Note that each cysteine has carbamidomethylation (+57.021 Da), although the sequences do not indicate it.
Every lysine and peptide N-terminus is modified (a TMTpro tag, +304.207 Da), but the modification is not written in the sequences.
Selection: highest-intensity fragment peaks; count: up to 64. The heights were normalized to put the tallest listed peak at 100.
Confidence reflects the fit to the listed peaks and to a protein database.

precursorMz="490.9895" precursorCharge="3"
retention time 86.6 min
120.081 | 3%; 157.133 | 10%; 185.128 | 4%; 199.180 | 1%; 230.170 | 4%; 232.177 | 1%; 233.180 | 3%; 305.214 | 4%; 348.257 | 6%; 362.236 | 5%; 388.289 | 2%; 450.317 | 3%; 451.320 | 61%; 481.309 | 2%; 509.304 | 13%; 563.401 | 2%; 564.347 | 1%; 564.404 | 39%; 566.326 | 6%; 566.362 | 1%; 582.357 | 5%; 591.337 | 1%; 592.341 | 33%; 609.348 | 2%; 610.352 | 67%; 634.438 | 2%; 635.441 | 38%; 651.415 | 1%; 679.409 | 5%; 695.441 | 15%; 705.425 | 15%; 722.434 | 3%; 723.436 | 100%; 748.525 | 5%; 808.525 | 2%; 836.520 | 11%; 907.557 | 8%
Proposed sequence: GFTLIALK
P(correct): 99%
Chemical formula: C58[13C]14H121N11[15N]4O16
Error: -0.0 ppm
Explained intensity: 91%
Bond coverage: 7 of 7
Order not fixed by the main ion series: none
Annotated peaks:
120.081 | 3% = immonium F; 157.133 | 10% = internal IA-CO; 185.128 | 4% = internal IA; 199.180 | 1% = ?; 230.170 | 4% = ?; 232.177 | 1% = ?; 233.180 | 3% = ?; 305.214 | 4% = cleaved tag; 348.257 | 6% = ?; 362.236 | 5% = b(1); 388.289 | 2% = ?; 450.317 | 3% = ?; 451.320 | 61% = y(1); 481.309 | 2% = a(2); 509.304 | 13% = b(2); 563.401 | 2% = ?; 564.347 | 1% = ?; 564.404 | 39% = y(2); 566.326 | 6% = ?; 566.362 | 1% = ?; 582.357 | 5% = a(3); 591.337 | 1% = ?; 592.341 | 33% = b(3)-H2O; 609.348 | 2% = ?; 610.352 | 67% = b(3); 634.438 | 2% = ?; 635.441 | 38% = y(3); 651.415 | 1% = ?; 679.409 | 5% = ?; 695.441 | 15% = a(4); 705.425 | 15% = b(4)-H2O; 722.434 | 3% = ?; 723.436 | 100% = b(4); 748.525 | 5% = y(4); 808.525 | 2% = a(5); 836.520 | 11% = b(5); 907.557 | 8% = b(6)

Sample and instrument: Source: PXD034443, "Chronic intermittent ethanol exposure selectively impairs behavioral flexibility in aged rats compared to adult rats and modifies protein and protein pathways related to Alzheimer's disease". Sample source (organism): Rattus norvegicus. Experimental condition: material: hippocampus; time: aged (70 weeks old at start); tmt mix: ethanol gavage and water gavage rats; fraction: 2. Proteins were subjected to digestion with trypsin. Spectrometer: Q Exactive HF.